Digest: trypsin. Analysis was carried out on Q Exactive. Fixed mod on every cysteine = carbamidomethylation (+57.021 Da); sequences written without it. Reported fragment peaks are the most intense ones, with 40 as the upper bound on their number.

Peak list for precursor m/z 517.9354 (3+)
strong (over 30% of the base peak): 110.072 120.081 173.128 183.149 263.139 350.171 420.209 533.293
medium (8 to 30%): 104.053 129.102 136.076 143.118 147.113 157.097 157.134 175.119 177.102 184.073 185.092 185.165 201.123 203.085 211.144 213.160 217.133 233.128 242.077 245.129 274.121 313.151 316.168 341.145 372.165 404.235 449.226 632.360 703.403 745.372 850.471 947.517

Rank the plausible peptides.
SLMAAMPFAVIGSEK
Confidence: firm
Other candidates: -

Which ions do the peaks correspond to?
{"120.08": "imm F", "173.13": "a2", "420.21": "y4", "533.29": "y5", "129.10": "y1-18", "274.12": "int MAA", "201.12": "b2", "104.05": "imm M", "703.40": "y7", "632.36": "y6", "147.11": "y1", "316.17": "int LMA", "947.52": "y9", "850.47": "y8"}

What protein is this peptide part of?
Cell division control protein 12 (NCU03795, Q1K7H5), residues 223 to 237.

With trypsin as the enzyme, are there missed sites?
It has none.

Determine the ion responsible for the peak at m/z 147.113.
That's y1 at m/z 147.113, in other words the last residue (K), charge 1+.

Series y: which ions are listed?
y1, y4, y5, y6, y7, y8 and y9.